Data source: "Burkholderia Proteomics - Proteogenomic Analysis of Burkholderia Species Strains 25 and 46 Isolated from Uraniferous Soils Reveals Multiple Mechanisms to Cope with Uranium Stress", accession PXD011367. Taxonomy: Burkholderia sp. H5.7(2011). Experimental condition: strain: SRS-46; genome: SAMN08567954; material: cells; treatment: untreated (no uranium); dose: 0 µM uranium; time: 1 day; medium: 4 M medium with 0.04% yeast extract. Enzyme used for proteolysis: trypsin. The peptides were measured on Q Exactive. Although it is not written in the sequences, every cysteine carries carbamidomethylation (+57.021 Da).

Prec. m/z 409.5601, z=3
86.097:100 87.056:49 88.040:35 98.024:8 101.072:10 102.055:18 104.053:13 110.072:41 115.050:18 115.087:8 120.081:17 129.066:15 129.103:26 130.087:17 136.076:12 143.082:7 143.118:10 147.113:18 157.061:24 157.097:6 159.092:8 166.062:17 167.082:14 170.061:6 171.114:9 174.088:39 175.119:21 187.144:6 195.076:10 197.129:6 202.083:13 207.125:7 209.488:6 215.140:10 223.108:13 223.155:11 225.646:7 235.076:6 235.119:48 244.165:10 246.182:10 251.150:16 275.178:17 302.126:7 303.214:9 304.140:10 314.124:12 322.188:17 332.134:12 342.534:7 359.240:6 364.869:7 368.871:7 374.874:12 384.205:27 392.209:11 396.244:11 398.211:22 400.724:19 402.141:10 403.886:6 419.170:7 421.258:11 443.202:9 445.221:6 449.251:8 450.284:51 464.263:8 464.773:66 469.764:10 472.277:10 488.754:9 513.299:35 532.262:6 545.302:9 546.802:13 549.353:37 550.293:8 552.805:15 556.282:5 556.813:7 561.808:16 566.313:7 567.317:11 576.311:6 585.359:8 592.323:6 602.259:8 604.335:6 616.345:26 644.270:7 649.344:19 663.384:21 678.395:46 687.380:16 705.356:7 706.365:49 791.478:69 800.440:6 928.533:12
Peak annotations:
m/z 147.113: y1
m/z 303.214: y2
m/z 450.284: y3
m/z 225.646: y3++
m/z 549.353: y4
m/z 275.178: y4++
m/z 678.395: y5
m/z 791.478: y6
m/z 396.244: y6++
m/z 928.533: y7
m/z 464.773: y7++
m/z 513.299: y8++
m/z 342.534: y8+++
m/z 556.813: y9++
m/z 202.083: b2
m/z 129.103: y1-H2O
m/z 130.087: y1-NH3
m/z 419.170: b4-NH3
m/z 87.056: a1
m/z 174.088: a2
m/z 403.886: p-NH3+++
m/z 207.125: internal PH-CO
m/z 223.155: internal HL-CO
m/z 235.119: internal PH
m/z 251.150: internal HL
m/z 576.311: internal PHLEV
m/z 86.097: immonium L/I
m/z 102.055: immonium E
m/z 110.072: immonium H
m/z 120.081: immonium F
Sequence: NSPHLEVFRK
Confidence: almost certain
Modifications: none
Elemental formula: C55H87N17O15
Calculated monoisotopic mass: 1225.6568 Da
Precursor mass error: +1.4 ppm
Explained intensity: 49%
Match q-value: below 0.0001